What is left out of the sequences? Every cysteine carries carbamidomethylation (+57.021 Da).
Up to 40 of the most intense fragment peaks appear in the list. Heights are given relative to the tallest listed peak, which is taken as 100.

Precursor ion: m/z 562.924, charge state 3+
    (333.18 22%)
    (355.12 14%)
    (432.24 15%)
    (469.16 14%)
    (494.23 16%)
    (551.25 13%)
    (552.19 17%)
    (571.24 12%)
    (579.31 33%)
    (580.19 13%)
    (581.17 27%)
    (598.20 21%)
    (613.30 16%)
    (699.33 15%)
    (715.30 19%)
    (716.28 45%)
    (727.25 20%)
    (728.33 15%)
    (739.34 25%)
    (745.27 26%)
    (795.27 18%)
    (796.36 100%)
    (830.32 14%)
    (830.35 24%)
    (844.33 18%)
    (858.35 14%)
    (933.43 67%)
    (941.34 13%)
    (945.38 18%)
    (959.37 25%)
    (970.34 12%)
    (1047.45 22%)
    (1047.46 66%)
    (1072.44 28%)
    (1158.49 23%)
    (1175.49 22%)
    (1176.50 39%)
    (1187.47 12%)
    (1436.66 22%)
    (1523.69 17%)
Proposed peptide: YSFIENHGCFVDAK (confidence 0.99)
Elemental formula: C76H107N19O23S | Monoisotopic mass: 1685.7508 Da | Explained intensity: 49% | Cleavages seen: 10 of 13 | Neutral mass: 1685.750 Da
Marked peaks:
    (333.18 22%) [y_3]
    (355.12 14%) [internal-HGC]
    (432.24 15%) [y_4]
    (469.16 14%) [internal-NHGC]
    (494.23 16%) [internal-IENH]
    (551.25 13%) [none]
    (552.19 17%) [none]
    (571.24 12%) [none]
    (579.31 33%) [y_5]
    (580.19 13%) [none]
    (581.17 27%) [none]
    (598.20 21%) [none]
    (613.30 16%) [none]
    (699.33 15%) [none]
    (715.30 19%) [none]
    (716.28 45%) [none]
    (727.25 20%) [none]
    (728.33 15%) [none]
    (739.34 25%) [y_6]
    (745.27 26%) [none]
    (795.27 18%) [none]
    (796.36 100%) [y_7]
    (830.32 14%) [none]
    (830.35 24%) [none]
    (844.33 18%) [none]
    (858.35 14%) [none]
    (933.43 67%) [y_8]
    (941.34 13%) [none]
    (945.38 18%) [none]
    (959.37 25%) [none]
    (970.34 12%) [none]
    (1047.45 22%) [none]
    (1047.46 66%) [y_9]
    (1072.44 28%) [none]
    (1158.49 23%) [y_10-H2O]
    (1175.49 22%) [none]
    (1176.50 39%) [y_10]
    (1187.47 12%) [none]
    (1436.66 22%) [y_12]
    (1523.69 17%) [y_13]

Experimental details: Proteins were digested with trypsin. Data acquired on timsTOF Pro.